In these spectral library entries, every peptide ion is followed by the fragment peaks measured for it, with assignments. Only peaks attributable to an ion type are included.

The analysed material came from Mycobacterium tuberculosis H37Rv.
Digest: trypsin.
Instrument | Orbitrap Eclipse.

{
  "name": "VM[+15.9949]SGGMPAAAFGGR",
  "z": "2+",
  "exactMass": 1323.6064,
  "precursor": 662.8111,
  "masses": [120.081, 175.119, 183.113, 247.112, 289.163, 334.143, 630.812, 631.317, 649.345, 653.807, 729.374, 746.397, 877.430, 934.450, 991.478, 1061.477, 1078.510],
  "heights": [3562, 2241, 1174, 1998, 812, 723, 1198, 1533, 1033, 655, 644, 9901, 751, 1532, 2522, 826, 9999],
  "ion": ["immonium F", "y1", "b2-CH4SO", "b2", "y3", "b3", "precursor-CH4SO++", "precursor-CH4SO++ M+1", "y7", "precursor-H2O++", "y8-NH3", "y8", "y9", "y10", "y11", "y12-NH3", "y12"]
}
Reliability: 0.99

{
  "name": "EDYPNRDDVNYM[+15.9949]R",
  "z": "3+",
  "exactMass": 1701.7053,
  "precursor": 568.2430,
  "masses": [136.076, 175.119, 227.066, 245.077, 421.220, 432.533, 485.223, 535.265, 598.262, 599.264, 616.296, 634.334, 639.785, 648.296, 697.827, 698.330, 729.830, 987.386],
  "heights": [7489, 2172, 1693, 1267, 924, 1960, 794, 2295, 1933, 2391, 9999, 799, 1345, 8402, 2269, 2795, 1505, 2094],
  "ion": ["immonium Y", "y1", "b2-H2O", "b2", "y3-CH4SO", "y10+++", "y3", "y4-CH4SO", "internal-PNRDD", "y4", "y10-CH4SO++", "y5-CH4SO", "y10-NH3++", "y10++", "y11-CH4SO++", "y5", "y11++", "b8-H2O"]
}
Reliability: 0.99